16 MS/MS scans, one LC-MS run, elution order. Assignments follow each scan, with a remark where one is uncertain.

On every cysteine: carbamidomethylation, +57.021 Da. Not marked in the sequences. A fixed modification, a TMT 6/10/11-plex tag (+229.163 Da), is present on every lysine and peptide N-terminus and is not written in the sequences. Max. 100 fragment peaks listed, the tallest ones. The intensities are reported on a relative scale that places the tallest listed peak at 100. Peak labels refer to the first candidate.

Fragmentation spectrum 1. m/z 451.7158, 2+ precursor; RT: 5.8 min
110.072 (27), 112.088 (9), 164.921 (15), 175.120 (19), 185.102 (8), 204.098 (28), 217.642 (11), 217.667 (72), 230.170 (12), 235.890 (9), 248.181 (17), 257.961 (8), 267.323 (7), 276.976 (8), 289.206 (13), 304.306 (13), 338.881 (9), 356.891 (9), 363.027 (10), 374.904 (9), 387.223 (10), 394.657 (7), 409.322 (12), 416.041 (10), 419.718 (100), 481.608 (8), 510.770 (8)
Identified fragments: no assignments
Possible sequences: no reliable match
Measured neutral mass: 901.417 Da

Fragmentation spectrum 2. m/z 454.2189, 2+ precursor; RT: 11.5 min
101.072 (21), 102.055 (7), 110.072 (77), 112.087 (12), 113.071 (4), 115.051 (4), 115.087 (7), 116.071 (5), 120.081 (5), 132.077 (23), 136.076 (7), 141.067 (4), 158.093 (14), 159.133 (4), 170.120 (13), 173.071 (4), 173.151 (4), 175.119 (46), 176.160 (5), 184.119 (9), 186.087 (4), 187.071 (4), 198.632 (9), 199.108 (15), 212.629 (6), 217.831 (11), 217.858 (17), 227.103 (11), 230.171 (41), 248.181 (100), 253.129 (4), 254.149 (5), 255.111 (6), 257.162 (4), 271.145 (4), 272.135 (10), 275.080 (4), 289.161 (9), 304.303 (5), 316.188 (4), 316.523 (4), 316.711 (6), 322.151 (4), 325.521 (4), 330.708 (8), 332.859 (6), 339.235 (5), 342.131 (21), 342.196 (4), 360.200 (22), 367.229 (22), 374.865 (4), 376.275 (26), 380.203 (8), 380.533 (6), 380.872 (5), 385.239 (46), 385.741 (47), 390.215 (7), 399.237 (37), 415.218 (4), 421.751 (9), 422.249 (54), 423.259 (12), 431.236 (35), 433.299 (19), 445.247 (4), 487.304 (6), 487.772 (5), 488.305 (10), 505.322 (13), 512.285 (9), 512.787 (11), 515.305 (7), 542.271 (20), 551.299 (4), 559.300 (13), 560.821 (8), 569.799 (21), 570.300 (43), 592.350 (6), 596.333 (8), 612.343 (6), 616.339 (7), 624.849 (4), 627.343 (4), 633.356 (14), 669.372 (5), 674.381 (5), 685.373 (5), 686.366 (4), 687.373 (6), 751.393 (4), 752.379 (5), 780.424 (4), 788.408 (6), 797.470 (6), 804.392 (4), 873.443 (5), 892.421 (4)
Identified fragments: no assignments
Possible sequences: none found
Measured neutral mass: 906.423 Da

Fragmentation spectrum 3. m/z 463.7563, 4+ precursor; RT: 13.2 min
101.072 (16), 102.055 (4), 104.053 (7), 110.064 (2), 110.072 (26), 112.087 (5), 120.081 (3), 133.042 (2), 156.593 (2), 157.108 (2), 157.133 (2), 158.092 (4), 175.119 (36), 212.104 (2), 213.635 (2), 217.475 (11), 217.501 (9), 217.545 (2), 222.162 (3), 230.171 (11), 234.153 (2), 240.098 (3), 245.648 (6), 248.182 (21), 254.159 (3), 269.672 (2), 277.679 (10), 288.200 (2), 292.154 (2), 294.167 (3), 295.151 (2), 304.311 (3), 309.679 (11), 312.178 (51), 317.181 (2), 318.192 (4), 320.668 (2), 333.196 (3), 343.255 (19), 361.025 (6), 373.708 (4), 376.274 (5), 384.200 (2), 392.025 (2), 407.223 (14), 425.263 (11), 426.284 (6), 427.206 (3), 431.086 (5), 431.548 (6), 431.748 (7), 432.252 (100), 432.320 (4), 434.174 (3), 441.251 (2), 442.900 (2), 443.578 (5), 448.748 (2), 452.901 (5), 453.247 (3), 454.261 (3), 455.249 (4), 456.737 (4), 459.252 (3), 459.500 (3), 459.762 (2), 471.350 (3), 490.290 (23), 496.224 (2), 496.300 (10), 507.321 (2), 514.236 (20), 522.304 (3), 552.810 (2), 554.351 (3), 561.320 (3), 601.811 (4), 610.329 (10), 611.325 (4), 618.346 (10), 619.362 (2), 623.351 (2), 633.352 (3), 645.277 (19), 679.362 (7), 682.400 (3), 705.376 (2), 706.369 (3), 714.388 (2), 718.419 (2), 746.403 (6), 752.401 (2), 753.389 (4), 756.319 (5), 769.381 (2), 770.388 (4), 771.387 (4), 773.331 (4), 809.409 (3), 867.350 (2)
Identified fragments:
y1 +R 175.119
y2 +H 312.178
y2(2+) 156.593
y3 +L 425.263
y7(3+) 292.154
y10(2+) +KME 746.403
y1-H2O 157.108
y1-NH3 158.092
y2-H2O 294.167
y2-NH3 295.151
b8-H2O(2+) 705.376
p-H2O(4+) 459.252
p-NH3(4+) 459.500
imm(E) 102.055
imm(M) 104.053
imm(H) 110.072
imm(R-NH3) 112.087
imm(F) 120.081
whole tag 230.171
Possible sequences:
#1 MKMETNSFLHR, tentative, 40%
Measured neutral mass: 1850.996 Da
Probable co-eluting peptide: IM(ox)QQMSDHR [z=3] - y3 427.206, b2 490.290, y4 514.236, b3 618.346, y5 645.277

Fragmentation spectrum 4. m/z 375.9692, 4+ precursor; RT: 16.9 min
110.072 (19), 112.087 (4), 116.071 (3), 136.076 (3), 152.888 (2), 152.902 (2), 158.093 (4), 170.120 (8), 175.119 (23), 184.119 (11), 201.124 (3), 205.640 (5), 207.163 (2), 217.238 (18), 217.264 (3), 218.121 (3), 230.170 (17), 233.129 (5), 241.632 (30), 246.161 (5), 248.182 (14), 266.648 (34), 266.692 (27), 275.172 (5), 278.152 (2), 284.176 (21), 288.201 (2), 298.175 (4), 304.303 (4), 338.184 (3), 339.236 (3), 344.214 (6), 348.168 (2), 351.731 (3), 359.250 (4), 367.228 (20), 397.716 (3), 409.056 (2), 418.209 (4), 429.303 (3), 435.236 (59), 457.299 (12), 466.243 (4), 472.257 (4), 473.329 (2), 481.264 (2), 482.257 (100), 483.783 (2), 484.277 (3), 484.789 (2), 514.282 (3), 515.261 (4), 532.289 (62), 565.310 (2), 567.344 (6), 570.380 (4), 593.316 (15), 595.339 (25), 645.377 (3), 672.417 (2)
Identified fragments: no assignments
Possible sequences: unidentified
Measured neutral mass: 1499.848 Da

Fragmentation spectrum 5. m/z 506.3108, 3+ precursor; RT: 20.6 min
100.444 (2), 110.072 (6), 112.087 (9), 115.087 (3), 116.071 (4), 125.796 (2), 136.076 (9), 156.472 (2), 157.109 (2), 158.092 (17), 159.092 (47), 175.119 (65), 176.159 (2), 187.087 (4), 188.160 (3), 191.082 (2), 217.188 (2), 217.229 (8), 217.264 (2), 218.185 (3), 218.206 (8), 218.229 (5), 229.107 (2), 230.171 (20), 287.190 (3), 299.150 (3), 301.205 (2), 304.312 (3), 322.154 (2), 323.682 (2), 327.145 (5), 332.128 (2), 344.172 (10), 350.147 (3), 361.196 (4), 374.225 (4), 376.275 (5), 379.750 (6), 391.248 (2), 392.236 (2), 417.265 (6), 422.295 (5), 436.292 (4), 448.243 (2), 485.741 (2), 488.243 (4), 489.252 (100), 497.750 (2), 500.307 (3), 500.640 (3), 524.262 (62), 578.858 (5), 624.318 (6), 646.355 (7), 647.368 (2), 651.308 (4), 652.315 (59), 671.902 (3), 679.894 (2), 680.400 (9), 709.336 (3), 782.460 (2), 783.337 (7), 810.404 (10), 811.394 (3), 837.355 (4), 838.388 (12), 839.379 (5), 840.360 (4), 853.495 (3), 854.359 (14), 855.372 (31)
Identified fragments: no assignments
Possible sequences: unidentified
Measured neutral mass: 1515.911 Da

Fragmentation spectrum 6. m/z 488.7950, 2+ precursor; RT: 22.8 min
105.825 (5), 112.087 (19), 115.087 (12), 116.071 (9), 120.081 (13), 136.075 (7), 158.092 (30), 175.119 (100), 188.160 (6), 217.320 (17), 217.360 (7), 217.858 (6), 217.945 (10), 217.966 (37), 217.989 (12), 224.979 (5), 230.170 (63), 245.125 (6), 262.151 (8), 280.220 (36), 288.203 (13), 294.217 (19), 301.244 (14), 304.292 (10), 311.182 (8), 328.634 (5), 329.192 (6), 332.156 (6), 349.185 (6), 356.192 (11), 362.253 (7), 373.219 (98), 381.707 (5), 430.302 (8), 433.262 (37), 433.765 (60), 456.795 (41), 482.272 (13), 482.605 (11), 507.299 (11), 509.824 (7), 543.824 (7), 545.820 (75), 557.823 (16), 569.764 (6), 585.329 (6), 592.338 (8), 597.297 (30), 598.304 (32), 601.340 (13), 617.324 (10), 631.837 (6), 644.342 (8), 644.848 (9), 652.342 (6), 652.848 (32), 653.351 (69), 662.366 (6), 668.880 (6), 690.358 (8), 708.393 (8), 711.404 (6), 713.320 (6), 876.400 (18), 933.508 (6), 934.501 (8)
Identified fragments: no assignments
Possible sequences: unassigned
Measured neutral mass: 975.575 Da

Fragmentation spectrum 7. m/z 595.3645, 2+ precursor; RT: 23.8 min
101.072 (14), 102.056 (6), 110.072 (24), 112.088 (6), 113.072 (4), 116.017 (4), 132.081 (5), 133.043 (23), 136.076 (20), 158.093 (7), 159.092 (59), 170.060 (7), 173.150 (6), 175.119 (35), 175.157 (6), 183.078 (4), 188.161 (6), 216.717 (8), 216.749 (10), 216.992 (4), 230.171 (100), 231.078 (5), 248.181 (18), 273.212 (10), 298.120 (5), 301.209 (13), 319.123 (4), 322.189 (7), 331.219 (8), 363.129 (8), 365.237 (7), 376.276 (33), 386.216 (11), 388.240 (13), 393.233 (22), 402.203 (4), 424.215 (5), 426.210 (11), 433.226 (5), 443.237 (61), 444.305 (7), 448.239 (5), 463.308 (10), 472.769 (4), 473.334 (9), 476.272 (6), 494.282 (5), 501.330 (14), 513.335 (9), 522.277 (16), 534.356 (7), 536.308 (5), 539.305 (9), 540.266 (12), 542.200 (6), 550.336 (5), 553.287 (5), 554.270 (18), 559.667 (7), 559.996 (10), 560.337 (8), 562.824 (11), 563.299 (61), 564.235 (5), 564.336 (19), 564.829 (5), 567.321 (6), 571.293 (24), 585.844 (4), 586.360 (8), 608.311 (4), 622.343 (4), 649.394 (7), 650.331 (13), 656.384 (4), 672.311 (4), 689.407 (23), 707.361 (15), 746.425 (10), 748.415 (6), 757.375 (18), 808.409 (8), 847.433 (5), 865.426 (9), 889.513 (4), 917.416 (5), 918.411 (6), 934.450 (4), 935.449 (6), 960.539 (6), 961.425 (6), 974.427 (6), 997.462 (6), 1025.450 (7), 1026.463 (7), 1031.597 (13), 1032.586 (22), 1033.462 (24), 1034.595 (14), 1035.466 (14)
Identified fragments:
y1 +K 376.276
y2 +S 463.308
y4 +PE 689.407
y6 +SL 889.513
b1 +A 301.209
b2 +S 388.240
b3 +L 501.330
y5-NH3(2+) 393.233
a1 273.212
a3 473.334
p-H2O(2+) 586.360
imm(E) 102.056
whole tag 230.171
Possible sequences:
#1 ASLPESK, doubtful, 25%
Measured neutral mass: 1188.714 Da
Probable co-eluting peptide: YEQGTGCWQGPNR [z=3] - y1 175.119, y3 386.216, y4 443.237, b2 522.277, y5 571.293, b4 707.361, y6 757.375, b5 808.409, b6 865.426, y8 974.427

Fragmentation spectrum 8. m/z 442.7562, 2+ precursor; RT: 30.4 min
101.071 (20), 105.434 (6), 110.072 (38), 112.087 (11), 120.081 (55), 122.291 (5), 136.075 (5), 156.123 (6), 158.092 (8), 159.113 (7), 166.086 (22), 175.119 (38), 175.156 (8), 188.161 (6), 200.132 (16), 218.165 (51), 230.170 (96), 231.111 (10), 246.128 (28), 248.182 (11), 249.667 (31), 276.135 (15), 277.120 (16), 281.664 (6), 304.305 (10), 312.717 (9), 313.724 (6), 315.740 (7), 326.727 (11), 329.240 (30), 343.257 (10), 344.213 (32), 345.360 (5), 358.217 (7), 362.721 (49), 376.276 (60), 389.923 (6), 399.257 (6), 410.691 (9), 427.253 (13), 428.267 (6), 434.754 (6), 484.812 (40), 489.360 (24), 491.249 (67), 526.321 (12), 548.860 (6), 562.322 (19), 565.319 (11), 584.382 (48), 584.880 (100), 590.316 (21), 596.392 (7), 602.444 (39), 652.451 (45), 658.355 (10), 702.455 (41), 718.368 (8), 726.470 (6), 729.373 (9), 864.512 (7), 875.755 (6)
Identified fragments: no assignments
Possible sequences: unknown
Measured neutral mass: 883.498 Da

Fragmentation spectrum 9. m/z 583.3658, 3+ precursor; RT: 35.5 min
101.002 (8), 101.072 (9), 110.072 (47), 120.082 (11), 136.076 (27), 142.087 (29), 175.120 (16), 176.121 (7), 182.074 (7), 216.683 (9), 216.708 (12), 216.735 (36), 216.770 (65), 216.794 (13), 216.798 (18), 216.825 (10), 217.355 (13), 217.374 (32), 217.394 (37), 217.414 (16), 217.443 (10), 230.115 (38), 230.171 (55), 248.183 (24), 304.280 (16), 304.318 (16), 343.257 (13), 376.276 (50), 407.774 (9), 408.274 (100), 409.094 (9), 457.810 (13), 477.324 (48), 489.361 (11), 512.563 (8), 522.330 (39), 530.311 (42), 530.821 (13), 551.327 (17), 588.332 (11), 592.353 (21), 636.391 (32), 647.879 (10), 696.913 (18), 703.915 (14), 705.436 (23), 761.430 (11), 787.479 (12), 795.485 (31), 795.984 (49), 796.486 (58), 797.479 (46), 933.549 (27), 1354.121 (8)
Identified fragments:
y1 +K 376.276
y2 +T 477.324
y3 +D 592.353
y4 +I 705.436
y6 +VE 933.549
b1 +L 343.257
b3(2+) +KD 408.274
b4(2+) +V 457.810
b5(2+) +E 522.330
b7(2+) +ID 636.391
whole tag 230.171
Possible sequences:
#1 LKDVEIDTK, confident, 98%
Intensity explained: 32%
Measured neutral mass: 1747.076 Da
Order not fixed by the main ion series: K2-D3

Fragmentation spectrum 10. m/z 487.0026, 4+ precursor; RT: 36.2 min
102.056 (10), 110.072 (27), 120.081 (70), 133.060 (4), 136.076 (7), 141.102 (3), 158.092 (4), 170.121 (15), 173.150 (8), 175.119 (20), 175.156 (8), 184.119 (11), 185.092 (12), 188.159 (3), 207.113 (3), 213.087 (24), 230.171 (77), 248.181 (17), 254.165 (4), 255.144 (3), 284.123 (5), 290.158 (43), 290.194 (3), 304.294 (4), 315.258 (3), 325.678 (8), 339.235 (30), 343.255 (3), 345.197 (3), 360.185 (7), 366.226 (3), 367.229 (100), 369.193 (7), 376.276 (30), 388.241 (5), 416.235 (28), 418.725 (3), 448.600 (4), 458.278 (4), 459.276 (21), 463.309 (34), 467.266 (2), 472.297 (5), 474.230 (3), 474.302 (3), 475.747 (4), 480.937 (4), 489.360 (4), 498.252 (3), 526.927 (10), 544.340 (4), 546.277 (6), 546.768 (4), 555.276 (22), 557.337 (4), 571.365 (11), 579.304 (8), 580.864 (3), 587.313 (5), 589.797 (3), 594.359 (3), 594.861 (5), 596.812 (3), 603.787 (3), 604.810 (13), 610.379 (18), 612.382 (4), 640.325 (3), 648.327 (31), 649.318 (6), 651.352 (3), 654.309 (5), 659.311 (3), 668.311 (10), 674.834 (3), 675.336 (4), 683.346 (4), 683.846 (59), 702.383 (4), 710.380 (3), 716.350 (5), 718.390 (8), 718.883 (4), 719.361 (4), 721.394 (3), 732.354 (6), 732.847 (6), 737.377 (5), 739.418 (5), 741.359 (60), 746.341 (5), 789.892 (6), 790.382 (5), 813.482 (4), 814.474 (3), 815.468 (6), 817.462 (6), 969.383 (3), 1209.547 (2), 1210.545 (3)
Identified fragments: no assignments
Possible sequences: unidentified
Measured neutral mass: 1943.981 Da

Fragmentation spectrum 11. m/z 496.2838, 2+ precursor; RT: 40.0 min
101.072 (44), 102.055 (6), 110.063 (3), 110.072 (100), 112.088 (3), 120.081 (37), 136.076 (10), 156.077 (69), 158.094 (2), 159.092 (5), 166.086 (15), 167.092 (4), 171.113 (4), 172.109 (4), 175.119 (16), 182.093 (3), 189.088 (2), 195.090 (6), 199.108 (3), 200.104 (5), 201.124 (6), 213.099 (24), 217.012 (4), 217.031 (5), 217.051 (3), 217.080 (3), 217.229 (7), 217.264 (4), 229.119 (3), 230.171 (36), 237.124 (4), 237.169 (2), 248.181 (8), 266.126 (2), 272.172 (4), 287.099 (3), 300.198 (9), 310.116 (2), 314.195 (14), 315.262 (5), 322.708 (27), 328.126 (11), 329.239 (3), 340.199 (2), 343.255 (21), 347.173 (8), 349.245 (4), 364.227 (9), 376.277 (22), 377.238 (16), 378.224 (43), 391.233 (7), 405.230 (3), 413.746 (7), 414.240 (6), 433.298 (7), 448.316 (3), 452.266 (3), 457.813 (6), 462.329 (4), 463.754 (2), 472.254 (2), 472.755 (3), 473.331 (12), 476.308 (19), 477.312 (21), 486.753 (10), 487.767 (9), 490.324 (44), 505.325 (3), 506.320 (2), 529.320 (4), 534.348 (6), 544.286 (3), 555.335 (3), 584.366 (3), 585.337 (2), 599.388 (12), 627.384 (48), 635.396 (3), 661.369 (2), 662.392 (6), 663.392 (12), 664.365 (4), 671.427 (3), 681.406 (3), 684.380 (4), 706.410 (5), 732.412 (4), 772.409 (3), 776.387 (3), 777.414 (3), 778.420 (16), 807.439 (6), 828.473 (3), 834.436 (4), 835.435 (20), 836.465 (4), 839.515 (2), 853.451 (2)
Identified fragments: no assignments
Possible sequences: no peptide assigned
Measured neutral mass: 990.553 Da

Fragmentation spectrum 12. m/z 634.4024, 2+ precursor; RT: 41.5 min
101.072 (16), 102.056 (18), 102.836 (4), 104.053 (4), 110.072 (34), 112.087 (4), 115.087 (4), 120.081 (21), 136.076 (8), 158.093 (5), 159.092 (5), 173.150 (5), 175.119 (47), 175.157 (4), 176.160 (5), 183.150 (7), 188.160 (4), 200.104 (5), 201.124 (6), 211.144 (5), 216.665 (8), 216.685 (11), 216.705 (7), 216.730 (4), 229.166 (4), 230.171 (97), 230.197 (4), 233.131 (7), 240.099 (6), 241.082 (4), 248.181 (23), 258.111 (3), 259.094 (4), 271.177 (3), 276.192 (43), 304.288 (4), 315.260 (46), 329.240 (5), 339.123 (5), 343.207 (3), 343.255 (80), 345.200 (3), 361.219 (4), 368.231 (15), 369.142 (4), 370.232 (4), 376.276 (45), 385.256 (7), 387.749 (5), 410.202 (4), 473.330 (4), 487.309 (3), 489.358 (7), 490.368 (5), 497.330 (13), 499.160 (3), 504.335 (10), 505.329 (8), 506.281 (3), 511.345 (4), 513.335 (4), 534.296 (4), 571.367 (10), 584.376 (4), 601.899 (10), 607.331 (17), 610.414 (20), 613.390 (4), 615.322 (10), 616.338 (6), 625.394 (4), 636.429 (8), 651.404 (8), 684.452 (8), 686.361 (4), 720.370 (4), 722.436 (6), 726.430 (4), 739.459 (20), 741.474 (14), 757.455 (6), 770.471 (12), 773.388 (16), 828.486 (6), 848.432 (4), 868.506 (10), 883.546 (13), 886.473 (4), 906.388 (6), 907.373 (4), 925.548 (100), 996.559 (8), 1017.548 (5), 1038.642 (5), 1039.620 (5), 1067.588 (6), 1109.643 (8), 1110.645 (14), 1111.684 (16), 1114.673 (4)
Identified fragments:
y1 +R 175.119
y3 +PI 385.256
y7 757.455
y9 +PA 925.548
b1 +L 343.255
b3 +PA 511.345
b7 883.546
y1-NH3 158.093
y2-NH3 271.177
y3-NH3 368.231
b5-H2O 651.404
a1 315.260
p-H2O(2+) 625.394
imm(R-NH3) 112.087
whole tag 230.171
Possible sequences:
#1 LPASATLPIR, leaning, 70%
Measured neutral mass: 1266.790 Da

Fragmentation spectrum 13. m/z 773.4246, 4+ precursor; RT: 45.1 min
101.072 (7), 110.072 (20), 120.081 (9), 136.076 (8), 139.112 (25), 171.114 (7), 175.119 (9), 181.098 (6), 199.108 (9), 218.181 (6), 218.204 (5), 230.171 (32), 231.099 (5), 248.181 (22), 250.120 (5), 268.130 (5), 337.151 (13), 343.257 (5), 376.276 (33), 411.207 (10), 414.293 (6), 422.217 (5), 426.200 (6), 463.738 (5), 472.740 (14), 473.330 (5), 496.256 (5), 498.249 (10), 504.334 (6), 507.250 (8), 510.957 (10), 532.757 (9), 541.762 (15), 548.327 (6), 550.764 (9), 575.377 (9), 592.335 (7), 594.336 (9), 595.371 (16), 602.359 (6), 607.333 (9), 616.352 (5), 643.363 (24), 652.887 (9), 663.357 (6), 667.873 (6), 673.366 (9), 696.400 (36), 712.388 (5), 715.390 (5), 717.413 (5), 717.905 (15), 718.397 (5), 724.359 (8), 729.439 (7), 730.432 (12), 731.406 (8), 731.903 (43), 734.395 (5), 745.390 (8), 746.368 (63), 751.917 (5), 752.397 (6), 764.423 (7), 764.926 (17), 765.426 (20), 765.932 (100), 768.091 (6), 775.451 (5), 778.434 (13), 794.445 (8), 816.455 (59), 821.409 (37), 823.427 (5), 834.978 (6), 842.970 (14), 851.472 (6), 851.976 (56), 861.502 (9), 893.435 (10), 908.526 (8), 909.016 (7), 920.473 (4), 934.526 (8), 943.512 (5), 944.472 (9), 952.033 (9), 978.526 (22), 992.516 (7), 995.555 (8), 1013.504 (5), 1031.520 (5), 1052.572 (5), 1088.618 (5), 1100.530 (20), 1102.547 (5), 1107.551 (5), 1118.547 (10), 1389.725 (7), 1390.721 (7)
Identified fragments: no assignments
Possible sequences: unknown
Measured neutral mass: 3089.669 Da

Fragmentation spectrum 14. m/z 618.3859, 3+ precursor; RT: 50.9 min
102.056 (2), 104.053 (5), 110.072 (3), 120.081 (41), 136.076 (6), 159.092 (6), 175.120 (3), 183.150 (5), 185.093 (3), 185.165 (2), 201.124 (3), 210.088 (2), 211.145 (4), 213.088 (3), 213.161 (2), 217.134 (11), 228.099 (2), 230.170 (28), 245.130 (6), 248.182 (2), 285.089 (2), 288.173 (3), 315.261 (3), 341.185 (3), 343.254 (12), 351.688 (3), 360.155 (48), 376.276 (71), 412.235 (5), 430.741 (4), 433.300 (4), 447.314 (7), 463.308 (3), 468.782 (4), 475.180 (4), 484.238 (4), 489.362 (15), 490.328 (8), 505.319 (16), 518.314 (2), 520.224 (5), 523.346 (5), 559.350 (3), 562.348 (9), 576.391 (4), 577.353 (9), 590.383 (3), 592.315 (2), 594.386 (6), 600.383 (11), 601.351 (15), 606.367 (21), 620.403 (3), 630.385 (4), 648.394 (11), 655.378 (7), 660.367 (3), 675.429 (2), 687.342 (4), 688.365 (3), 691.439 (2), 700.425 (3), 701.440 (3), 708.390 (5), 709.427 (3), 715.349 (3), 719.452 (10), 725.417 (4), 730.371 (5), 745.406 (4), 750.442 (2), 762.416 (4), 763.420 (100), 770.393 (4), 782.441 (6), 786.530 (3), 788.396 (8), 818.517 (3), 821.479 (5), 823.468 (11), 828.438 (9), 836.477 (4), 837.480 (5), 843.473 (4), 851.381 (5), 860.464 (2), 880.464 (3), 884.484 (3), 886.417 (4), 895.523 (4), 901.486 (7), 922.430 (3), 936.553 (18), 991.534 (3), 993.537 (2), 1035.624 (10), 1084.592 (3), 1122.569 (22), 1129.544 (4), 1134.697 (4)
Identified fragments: no assignments
Possible sequences: no reliable match
Measured neutral mass: 1852.136 Da

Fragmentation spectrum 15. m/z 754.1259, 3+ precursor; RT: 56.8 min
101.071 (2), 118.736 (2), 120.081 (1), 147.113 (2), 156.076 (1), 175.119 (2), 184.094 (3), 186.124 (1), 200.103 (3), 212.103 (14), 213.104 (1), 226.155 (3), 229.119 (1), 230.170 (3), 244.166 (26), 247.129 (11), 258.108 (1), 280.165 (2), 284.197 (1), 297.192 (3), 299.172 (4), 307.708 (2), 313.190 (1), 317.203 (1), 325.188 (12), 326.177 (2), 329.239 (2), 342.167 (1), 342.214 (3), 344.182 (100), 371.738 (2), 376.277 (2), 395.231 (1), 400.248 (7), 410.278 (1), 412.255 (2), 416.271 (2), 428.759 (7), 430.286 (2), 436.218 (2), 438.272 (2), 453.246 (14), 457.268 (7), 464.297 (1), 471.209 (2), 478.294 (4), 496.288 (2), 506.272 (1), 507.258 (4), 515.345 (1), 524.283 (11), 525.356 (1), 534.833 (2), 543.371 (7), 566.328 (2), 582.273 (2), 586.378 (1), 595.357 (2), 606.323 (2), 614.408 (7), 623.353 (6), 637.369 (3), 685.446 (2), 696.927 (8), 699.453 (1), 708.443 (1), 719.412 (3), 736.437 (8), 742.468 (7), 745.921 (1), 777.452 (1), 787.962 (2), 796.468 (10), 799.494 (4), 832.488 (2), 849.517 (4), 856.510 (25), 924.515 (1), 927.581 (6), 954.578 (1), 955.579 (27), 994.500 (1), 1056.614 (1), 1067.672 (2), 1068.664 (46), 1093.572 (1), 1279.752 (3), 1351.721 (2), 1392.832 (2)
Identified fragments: no assignments
Possible sequences: no reliable match
Measured neutral mass: 2259.356 Da
A peptide near this m/z would explain some peaks: SVVAVLEEFMR [z=2] - y1 175.119, b2 416.271, y4 582.273, b4 586.378, b5 685.446, y8 994.500, b8 1056.614, y9 1093.572

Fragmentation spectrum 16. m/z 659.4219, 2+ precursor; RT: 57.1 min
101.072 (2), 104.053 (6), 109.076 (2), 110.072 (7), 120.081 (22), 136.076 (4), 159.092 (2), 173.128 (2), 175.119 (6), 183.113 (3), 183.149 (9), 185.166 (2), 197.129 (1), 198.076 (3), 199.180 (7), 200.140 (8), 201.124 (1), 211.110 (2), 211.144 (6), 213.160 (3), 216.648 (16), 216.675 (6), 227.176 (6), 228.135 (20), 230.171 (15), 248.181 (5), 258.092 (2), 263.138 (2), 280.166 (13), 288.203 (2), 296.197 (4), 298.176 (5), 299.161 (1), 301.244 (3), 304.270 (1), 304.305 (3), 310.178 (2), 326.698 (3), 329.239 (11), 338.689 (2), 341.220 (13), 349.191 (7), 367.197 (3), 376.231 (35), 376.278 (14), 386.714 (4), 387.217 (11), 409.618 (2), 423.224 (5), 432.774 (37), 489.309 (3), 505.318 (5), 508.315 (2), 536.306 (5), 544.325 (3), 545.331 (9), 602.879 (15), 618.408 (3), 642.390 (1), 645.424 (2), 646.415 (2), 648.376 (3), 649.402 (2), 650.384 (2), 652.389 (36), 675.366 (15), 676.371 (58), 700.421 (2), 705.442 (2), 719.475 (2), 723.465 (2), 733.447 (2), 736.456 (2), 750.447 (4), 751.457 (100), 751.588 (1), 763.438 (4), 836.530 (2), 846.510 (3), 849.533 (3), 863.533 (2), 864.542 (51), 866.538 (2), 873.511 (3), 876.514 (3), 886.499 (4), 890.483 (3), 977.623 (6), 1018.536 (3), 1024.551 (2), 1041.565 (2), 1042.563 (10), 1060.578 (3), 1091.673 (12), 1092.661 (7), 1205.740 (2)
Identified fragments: no assignments
Possible sequences: no reliable match
Measured neutral mass: 1316.829 Da

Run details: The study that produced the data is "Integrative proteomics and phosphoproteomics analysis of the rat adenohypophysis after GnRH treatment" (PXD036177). The sample comes from Rattus norvegicus. The sample: material: adenohypophysis; multiplexed conditions: negative control and GnRH (gonadorelin) treated. Digestion: trypsin. Fragmentation by HCD; spectra measured on Q Exactive HF.